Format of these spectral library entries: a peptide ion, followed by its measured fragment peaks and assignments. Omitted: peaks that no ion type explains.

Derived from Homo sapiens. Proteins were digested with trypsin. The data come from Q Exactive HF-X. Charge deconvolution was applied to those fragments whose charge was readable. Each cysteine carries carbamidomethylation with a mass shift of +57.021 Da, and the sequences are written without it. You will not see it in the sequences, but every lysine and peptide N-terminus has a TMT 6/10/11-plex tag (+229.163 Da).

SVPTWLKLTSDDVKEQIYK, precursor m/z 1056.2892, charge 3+
159.092	21	imm(W)
230.171	470	whole tag
289.208	56	a(1)+
317.203	347	b(1)+
376.276	140	y(1)+
388.277	188	a(2)+
398.261	45	b(2)-H2O+
416.272	322	b(2)+
539.340	117	y(2)+
614.372	45	b(4)+
652.425	46	y(3)+
772.457	35	a(5)+
780.484	52	y(4)+
800.453	39	b(5)+
855.531	33	int. PTWLK
909.526	46	y(5)+
913.537	40	b(6)+
1127.669	36	y(13)++
1266.786	62	y(6)+
1270.796	74	b(7)+
1365.854	213	y(7)+
1383.881	44	b(8)+
1480.881	134	y(8)+
1484.928	20	b(9)+
1595.909	20	y(9)+
1682.940	33	y(10)+
1686.988	67	b(11)+
1783.989	60	y(11)+
1802.015	107	b(12)+
1897.072	43	y(12)+
2367.418	38	y(14)+
2387.387	35	b(15)+
2515.444	68	b(16)+
2553.496	47	y(15)+
2600.526	18	a(17)+
2628.528	42	b(17)+
2654.541	23	y(16)+
2733.574	28	y(17)-H2O+
2751.597	332	y(17)+
2791.586	31	b(18)+
2850.663	48	y(18)+
3166.865	999	precursor+
Confidence in the match: firm, 99%

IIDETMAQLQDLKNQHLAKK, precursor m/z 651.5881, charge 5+
101.071	267	imm(Q)
102.055	131	imm(E)
104.053	655	imm(M)
110.072	284	imm(H)
200.104	179	int. AQ
230.171	999	whole tag
315.260	108	a(1)+
343.255	271	b(1)+
376.277	535	y(1)+
456.339	194	b(2)+
571.367	562	b(3)+
672.415	95	a(4)+
700.410	600	b(4)+
773.464	131	a(5)+
783.448	457	b(5)-H2O+
801.458	900	b(5)+
804.573	304	y(3)+
914.490	133	b(6)-H2O+
917.657	416	y(4)+
932.499	221	b(6)+
1003.537	155	b(7)+
1054.717	377	y(5)+
1296.819	124	y(7)+
1654.080	127	y(8)+
1767.162	474	y(9)+
1882.191	350	y(10)+
1993.225	247	y(11)-NH3+
2010.249	560	y(11)+
2123.334	705	y(12)+
2234.369	489	y(13)-NH3+
2251.394	230	y(13)+
2305.404	98	y(14)-NH3+
2322.431	276	y(14)+
2453.471	98	y(15)+
Confidence in the match: firm, 99%